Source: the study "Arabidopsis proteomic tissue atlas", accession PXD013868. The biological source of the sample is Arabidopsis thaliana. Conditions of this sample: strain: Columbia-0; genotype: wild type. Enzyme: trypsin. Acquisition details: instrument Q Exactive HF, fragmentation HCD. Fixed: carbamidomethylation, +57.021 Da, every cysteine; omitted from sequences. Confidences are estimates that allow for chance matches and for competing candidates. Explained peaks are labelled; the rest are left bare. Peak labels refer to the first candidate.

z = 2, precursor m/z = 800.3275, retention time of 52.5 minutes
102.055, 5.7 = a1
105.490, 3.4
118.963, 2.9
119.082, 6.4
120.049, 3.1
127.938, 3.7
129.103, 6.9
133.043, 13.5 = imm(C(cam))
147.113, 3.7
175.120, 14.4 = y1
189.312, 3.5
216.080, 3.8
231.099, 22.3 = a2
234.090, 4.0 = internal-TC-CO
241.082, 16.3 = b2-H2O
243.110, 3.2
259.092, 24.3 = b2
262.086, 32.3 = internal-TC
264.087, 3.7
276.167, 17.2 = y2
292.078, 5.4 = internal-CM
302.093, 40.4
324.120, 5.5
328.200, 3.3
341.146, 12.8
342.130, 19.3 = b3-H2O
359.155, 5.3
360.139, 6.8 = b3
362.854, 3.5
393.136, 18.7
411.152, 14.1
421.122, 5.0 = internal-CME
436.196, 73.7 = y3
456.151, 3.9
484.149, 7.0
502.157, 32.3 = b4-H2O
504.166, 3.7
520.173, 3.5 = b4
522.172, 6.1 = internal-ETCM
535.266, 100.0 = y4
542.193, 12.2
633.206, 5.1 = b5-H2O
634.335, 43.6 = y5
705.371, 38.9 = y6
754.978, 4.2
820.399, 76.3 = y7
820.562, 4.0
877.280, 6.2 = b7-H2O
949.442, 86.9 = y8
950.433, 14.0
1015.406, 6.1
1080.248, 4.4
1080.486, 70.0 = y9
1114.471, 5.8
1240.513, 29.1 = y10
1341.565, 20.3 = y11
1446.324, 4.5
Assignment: EETCMEDAVVCTR [secure]
Modifications: only the fixed ones
Calculated monoisotopic mass: 1598.6375 Da
Intensity explained: 78%
Bond coverage: 11 of 12
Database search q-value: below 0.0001
Residues whose order the peaks leave open: none